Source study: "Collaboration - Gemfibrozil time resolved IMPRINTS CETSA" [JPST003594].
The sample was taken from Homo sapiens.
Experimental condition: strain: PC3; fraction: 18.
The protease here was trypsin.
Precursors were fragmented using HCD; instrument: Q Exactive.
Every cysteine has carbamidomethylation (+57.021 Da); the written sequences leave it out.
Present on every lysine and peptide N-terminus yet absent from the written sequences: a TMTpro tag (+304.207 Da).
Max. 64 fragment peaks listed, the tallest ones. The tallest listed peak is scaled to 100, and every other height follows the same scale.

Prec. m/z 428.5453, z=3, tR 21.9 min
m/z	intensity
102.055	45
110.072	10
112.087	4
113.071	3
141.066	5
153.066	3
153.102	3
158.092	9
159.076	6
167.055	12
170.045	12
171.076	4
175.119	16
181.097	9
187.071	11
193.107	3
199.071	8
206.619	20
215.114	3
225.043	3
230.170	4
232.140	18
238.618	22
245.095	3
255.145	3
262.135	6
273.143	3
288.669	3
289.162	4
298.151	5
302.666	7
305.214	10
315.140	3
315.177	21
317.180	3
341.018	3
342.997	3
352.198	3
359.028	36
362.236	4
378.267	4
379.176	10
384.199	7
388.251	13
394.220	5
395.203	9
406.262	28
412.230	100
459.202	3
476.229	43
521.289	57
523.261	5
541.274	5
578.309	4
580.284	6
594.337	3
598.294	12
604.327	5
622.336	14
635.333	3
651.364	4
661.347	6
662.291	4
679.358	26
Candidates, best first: {"TDTGEPM[+15.9949]GR": "99%"}
Elemental formula: C45[13C]7H87N13[15N]2O20S | Calculated mass: 1282.6148 Da | Precursor mass error: -0.6 ppm | Explained intensity: 68% | Cleavages seen: 8 of 8 | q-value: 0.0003 | Protein match: Heat shock protein HSP 90-alpha (HSP90AA1, P07900) | Neutral mass: 1282.614 Da | Residues the ladder does not order: none
Fragment ions: immonium E at 102.06, immonium R-NH3 at 112.09, y1-NH3 at 158.09, y1 at 175.12, y4-CH4SO 2+ at 206.62, y2-NH3 at 215.11, y2 at 232.14, y4 2+ at 238.62, cleaved tag at 305.21, y3-CH4SO at 315.18, a1 at 378.27, y3 at 379.18, b1 at 406.26, y4-CH4SO at 412.23, y4-NH3 at 459.20, y4 at 476.23, b2 at 521.29, y5-CH4SO at 541.27, a3 at 594.34, y6-CH4SO at 598.29, b3-H2O at 604.33, b3 at 622.34, a4 at 651.36, b4-H2O at 661.35, y6 at 662.29, b4 at 679.36